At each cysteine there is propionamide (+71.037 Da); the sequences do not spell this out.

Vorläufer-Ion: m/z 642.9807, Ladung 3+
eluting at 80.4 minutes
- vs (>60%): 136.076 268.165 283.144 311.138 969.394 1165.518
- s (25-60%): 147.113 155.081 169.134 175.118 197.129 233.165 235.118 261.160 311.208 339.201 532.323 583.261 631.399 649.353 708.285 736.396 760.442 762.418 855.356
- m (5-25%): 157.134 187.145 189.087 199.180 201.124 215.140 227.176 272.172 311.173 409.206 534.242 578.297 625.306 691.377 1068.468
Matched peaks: 147.113 (y(1) +K), 534.242 (y(4) +EEE), 708.285 (y(5) +C), 855.356 (y(6) +F), 969.394 (y(7) +N), 1068.468 (y(8) +V), 1165.518 (y(9) +P), 583.261 (y(9)++), 311.138 (b(2) +FY), 578.297 (b(5) +LPG), 691.377 (b(6) +L), 762.418 (b(7) +A), 283.144 (a(2)), 155.081 (int PG), 169.134 (int PV-CO), 197.129 (int PV), 268.165 (int LPG), 311.173 (int PVN), 339.201 (int PGLA), 136.076 (immonium Y)
Putative peptide: FYLPGLAPVNFCEEEK (prob. 99%)
Modified residues: only the fixed ones
Formula: C90H131N19O26S
Precursor mass error: -1.6 ppm
Matched intensity: 64%
Bonds covered: 10 of 15
Protein match: Transmembrane 9 superfamily member (TM9SF2, A0AAA9SD81)
Precursor neutral mass: 1925.920 Da
Specificity: one end was not made by the enzyme
Residues the ladder does not order: F1-Y2, L3-G5

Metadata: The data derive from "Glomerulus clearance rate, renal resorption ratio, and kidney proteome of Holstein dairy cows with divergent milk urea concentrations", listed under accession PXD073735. Species sampled: Bos taurus. Experimental condition: strain: German Holstein; material: kidney cortex and medulla; medium: total mixed ration, 15% crude protein. Digestion of the proteins employed trypsin. The instrument was Q Exactive HF.